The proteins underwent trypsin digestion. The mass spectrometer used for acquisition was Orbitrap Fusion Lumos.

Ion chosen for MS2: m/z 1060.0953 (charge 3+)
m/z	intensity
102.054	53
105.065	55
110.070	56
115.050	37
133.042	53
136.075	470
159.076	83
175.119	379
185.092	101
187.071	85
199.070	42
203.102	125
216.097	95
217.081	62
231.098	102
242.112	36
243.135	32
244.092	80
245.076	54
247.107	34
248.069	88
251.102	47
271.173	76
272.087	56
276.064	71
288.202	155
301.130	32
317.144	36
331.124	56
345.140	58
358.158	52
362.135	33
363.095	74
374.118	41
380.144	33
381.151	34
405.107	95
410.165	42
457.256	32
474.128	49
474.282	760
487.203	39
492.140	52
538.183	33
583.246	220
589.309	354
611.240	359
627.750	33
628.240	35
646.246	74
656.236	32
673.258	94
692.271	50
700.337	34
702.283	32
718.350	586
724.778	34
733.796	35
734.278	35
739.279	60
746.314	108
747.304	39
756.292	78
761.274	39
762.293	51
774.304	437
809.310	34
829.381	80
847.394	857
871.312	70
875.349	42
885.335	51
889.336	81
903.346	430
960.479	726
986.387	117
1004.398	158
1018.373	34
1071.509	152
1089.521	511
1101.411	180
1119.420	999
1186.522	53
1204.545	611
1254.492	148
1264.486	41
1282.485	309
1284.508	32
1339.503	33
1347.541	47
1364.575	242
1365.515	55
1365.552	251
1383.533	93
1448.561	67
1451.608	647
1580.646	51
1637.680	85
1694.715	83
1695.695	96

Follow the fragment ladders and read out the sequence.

Precursor m/z = 1060.0953, charge = 3+, neutral mass = 3177.264 Da.

y series, read from the C-terminus, starting from water plus a proton (19.018):
y1 175.119: +156.101 = R
y2 288.202: +113.083 = L/I
y3 474.282: +186.080 = W
y4 589.309: +115.027 = D
y5 718.350: +129.041 = E
y6 847.394: +129.044 = E
y7 960.479: +113.085 = L/I
y8 1089.521: +129.042 = E
y9 1204.545: +115.024 = D
y10 1364.575: +160.030 = C(+57.02)
y11 1451.608: +87.033 = S
y12 1580.646: +129.038 = E
y13 1637.680: +57.034 = G
Gap between the last y ion and the whole peptide (MH+): 1540.59 = a stretch that the mass alone does not identify

Take a proton (1.007) as the start and read the b series from the N-terminus:
b2 231.098: +230.091 = maybe E + T, or M + V; order not shown
b? 611.240: +380.142 = a stretch that the mass alone does not identify
b? 774.304: +163.064 = Y
b? 903.346: +129.042 = E
b? 1004.398: +101.052 = T
b? 1119.420: +115.022 = D
b? 1282.485: +163.065 = Y
b? 1383.533: +101.048 = T

The complement of y 1637.680 lies 158.07 from b 1383.533: maybe A + S, or G + T; order not shown

From these steps alone: <gap 230.091><gap 380.142>YETDYT<gap 158.07>GESC[Carbamidomethyl]DELEEDWLR. Any L could be I.

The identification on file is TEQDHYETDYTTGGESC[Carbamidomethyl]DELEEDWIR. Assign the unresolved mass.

TE weighs 230.090, for the gap of 230.091.
QDH weighs 380.144, for the gap of 380.142.
TG weighs 158.069, for the gap of 158.07.
Whole peptide: calculated 3177.263 Da, measured 3177.264.

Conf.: 99%
Fragment assignments: 102.054 = imm E, 110.070 = imm H, 115.050 = internal GG, 133.042 = imm C(cam), 136.075 = imm Y, 159.076 = internal TG, 175.119 = y1, 187.071 = internal GE, 199.070 = internal TD-18, 203.102 = a2, 216.097 = internal TGG, 217.081 = internal TD, 231.098 = b2, 243.135 = internal EL, 244.092 = internal QD, 245.076 = internal DE, 248.069 = internal SC[Carbamidomethyl], 271.173 = y2-17, 276.064 = internal C[Carbamidomethyl]D, 288.202 = y2, 301.130 = internal HY, 317.144 = internal TTGG, 331.124 = internal GGES, 345.140 = internal TGGE, 358.158 = internal DEL, 362.135 = internal TDY-18, 363.095 = internal SC[Carbamidomethyl]D, 374.118 = internal EED, 380.144 = internal TDY, 381.151 = internal QDH, 405.107 = internal C[Carbamidomethyl]DE, 457.256 = y3-17, 474.282 = y3, 487.203 = internal DELE, 492.140 = internal ESC[Carbamidomethyl]D, 583.246 = a5, 589.309 = y4, 611.240 = b5, 692.271 = b11^2, 700.337 = y5-18, 718.350 = y5, 734.278 = b12-17^2, 746.314 = a6, 756.292 = b6-18, 762.293 = b13-18^2, 774.304 = b6, 829.381 = y6-18, 847.394 = y6, 875.349 = a7, 885.335 = b7-18, 903.346 = b7, 960.479 = y7, 986.387 = b8-18, 1004.398 = b8, 1071.509 = y8-18, 1089.521 = y8, 1101.411 = b9-18, 1119.420 = b9, 1204.545 = y9, 1254.492 = a10, 1282.485 = b10, 1284.508 = y21^2, 1347.541 = y10-17, 1364.575 = y10, 1365.515 = b11-18, 1383.533 = b11, 1451.608 = y11, 1580.646 = y12, 1637.680 = y13